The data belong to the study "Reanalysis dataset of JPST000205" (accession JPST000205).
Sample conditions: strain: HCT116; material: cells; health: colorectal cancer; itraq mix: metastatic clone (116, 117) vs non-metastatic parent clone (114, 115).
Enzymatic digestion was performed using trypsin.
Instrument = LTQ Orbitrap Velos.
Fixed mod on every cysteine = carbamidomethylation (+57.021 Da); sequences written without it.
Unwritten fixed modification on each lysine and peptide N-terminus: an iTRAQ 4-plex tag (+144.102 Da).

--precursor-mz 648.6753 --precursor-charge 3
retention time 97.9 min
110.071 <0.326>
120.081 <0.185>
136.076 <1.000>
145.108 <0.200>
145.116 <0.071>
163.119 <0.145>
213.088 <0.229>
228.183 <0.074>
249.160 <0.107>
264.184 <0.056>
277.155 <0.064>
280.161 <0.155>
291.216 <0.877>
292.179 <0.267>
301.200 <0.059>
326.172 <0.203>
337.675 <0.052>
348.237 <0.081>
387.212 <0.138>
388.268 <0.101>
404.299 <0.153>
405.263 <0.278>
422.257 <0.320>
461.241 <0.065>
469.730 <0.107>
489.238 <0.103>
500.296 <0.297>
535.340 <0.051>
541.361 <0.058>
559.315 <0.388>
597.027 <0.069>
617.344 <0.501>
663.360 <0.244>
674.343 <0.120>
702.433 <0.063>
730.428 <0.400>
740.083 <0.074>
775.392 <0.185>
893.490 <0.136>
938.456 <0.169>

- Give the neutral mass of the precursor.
  Neutral mass = 3 × (m/z − 1.00728) = 1943.004 Da.

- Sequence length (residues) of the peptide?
  A total of 13 residues.

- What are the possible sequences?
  {"FIPDIYIYTDHMK": "secure, 99%"}

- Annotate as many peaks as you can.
  y1+ 291.216 | y2+ 422.257 | y3+ 559.315 | y3++ 280.161 | y4+ 674.343 | y4++ 337.675 | y5+ 775.392 | y6+ 938.456 | y6++ 469.730 | b1+ 292.179 | b2+ 405.263 | b4+ 617.344 | b5+ 730.428 | b6+ 893.490 | a1+ 264.184 | a5+ 702.433 | internal-PD 213.088 | internal-IY-CO 249.160 | internal-IY 277.155 | internal-IPD 326.172 | internal-PDIY 489.238 | H immonium 110.071 | F immonium 120.081 | Y immonium 136.076

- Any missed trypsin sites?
  No missed cleavages.

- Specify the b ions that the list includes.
  b1, b2, b4, b5 and b6.

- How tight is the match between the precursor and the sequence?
  m/z (calc) = 648.6775; error = -3.4 ppm.

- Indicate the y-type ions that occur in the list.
  y1, y2, y3, y4, y5 and y6.